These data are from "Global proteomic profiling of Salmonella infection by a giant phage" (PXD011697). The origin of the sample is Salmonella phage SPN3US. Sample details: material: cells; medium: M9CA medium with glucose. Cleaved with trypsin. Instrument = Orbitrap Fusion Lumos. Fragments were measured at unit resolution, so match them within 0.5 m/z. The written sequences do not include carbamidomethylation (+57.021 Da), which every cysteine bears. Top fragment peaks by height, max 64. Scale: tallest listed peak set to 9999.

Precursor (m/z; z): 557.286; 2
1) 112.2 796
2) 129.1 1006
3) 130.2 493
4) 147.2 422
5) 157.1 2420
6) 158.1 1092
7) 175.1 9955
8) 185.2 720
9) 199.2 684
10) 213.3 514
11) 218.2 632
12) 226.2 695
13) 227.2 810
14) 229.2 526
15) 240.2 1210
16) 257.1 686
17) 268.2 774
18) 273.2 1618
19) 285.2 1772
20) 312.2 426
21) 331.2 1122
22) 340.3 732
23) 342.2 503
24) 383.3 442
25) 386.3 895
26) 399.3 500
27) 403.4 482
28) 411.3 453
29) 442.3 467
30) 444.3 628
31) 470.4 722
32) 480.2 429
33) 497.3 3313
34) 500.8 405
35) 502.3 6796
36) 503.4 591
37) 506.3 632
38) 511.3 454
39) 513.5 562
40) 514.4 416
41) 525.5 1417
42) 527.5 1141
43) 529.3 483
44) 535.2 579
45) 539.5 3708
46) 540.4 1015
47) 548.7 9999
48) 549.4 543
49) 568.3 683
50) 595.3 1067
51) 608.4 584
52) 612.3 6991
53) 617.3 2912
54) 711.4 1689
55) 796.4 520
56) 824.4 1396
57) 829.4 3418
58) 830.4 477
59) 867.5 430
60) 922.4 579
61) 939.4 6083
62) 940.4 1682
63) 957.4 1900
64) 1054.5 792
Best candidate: RQPDDVLDR
ID confidence: 99%
Next best: none close
Mods: none
Formula: C45H76N16O17
Share of listed intensity explained: 69%
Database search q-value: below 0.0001
Ion assignments:
548.7,p-H2O 2+
175.1,y1
612.3,b5
502.3,y4
939.4,b8
829.4,y7
497.3,b4
617.3,y5
157.1,y1-H2O
957.4,y8
285.2,b2
711.4,b6
273.2,y2-NH3
824.4,b7
595.3,b5-NH3
129.1,a1
386.3,y3-NH3
268.2,b2-NH3
257.1,a2
503.4,y4 isotope
922.4,b8-NH3
796.4,a7
830.4,y7 isotope
480.2,b4-NH3